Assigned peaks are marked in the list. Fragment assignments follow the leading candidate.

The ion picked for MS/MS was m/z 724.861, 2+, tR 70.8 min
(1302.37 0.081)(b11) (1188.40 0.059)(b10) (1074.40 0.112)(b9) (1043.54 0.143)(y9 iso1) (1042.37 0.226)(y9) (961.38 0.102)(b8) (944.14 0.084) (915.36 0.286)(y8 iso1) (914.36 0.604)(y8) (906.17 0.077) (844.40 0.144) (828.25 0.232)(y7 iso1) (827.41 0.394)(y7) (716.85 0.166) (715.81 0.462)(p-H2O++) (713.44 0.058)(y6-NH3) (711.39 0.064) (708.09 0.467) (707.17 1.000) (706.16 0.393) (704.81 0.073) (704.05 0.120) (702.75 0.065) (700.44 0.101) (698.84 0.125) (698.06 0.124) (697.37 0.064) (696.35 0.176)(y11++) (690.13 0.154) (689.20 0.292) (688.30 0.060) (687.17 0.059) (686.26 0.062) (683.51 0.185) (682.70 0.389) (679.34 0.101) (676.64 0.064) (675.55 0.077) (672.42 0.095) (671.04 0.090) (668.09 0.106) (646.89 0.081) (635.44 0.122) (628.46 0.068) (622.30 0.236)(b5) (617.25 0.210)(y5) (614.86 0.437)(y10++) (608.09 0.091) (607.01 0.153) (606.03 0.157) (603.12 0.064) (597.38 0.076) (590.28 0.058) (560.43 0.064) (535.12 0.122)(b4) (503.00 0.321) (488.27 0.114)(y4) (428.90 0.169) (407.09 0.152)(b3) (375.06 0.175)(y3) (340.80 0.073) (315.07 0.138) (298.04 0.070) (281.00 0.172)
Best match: GYWQSPLELNNK, probability 99%
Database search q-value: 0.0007 | Observed mass: 1447.707 Da | Order taken from the database: P6-L7

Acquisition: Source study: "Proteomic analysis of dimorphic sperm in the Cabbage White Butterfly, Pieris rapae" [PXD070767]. The biological material was derived from Pieris rapae rapae. Protease for the digest: trypsin. Fragmentation was carried out by CID, with Orbitrap Fusion Lumos as the instrument. Fragments were measured at unit resolution, so match them within 0.5 m/z.